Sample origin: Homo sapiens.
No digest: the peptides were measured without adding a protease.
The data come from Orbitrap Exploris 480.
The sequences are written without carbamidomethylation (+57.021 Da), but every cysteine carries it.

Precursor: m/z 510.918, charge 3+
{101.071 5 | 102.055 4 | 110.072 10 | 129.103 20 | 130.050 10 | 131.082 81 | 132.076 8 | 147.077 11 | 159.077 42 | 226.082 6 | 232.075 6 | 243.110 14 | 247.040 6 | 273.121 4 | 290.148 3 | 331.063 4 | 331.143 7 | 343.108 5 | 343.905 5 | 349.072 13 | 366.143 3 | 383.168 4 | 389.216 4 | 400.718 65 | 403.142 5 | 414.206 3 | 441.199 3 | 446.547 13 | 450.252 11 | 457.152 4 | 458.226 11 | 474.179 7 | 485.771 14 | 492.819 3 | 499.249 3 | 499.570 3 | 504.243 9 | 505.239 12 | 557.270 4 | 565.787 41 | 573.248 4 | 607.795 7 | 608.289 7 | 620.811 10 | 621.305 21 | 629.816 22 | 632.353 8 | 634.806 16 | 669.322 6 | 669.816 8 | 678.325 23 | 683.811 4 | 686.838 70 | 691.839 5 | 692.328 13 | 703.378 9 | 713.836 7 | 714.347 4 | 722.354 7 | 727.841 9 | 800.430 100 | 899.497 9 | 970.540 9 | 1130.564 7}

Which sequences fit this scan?
1. SANQCAVPAKDRVD (almost certain, 99%)

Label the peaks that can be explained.
y7 at 800.430 | a2 at 131.082 | y12^2 at 686.838 | y7^2 at 400.718 | b2 at 159.077 | y10^2 at 565.787 | y12-NH3^2 at 678.325 | y11^2 at 629.816 | y11-NH3^2 at 621.305 | y9^2 at 485.771 | internal-NQ at 243.110 | prec-NH3^3 at 505.239 | y12^3 at 458.226 | y8^2 at 450.252 | y11-H2O^2 at 620.811 | y4 at 504.243 | y9 at 970.540 | y6 at 703.378 | y8 at 899.497 | internal-ANQC at 474.179 | y13^2 at 722.354 | y10 at 1130.564 | internal-CAV at 331.143 | y13-NH3^2 at 713.836 | internal-CA at 232.075 | internal-NQC at 403.142 | imm Q at 101.071 | y10-NH3^2 at 557.270 | y3 at 389.216 | b3 at 273.121 | b4-H2O at 383.168